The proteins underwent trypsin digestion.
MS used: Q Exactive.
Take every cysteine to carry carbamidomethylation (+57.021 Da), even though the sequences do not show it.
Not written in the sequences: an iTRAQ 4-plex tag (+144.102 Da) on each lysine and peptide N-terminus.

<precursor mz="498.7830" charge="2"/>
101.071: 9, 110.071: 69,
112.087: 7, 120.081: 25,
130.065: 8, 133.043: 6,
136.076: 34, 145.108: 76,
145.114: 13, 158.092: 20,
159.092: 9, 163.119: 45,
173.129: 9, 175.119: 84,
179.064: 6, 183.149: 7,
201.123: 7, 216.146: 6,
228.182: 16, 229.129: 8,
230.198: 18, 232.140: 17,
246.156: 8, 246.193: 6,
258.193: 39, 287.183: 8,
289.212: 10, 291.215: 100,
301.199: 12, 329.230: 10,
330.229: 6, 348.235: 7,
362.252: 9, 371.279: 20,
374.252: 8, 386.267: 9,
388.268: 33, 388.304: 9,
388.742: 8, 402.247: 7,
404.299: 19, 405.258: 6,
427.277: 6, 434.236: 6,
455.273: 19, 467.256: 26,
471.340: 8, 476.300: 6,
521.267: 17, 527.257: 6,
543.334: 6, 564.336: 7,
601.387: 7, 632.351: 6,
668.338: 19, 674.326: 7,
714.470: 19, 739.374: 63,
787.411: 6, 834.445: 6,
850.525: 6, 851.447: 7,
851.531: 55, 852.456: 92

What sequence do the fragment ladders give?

The precursor m/z of 498.7830 at charge 2+ translates to a neutral mass of 995.551 Da.

Starting from water plus a proton (19.018), the y series reads from the C-terminus:
y1 175.119: +156.101 = R
y2 246.156: +71.037 = A
y4 434.236: +188.080 = perhaps G + M, or S + T (order unknown)
y5 521.267: +87.031 = S
y6 668.338: +147.071 = F
y7 739.374: +71.036 = A
Delta mass, final y ion to intact peptide (MH+): 257.18 = L/I with the terminal +144.10

The b ladder begins at 1.007 (a proton) and is read from the N-terminus:
b1 258.193: +257.186 = L/I with the terminal +144.10
b2 329.230: +71.037 = A
b3 476.300: +147.070 = F

These singly charged ions give only part of the sequence: LAFS[188.080 Da]AR. Each L may be isoleucine.

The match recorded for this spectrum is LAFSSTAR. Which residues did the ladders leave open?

The gap of 188.080 is ST, calculated 188.080.
The whole peptide comes to 995.552 Da, against 995.551 measured.

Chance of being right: 0.99
Peak assignments: 175.119 [y1], 246.156 [y2], 434.236 [y4], 521.267 [y5], 668.338 [y6], 739.374 [y7], 258.193 [b1], 329.230 [b2], 476.300 [b3], 158.092 [y1-NH3], 229.129 [y2-NH3], 632.351 [b5-H2O], 230.198 [a1], 112.087 [R-NH3 immonium], 120.081 [F immonium], 145.108 [intact tag]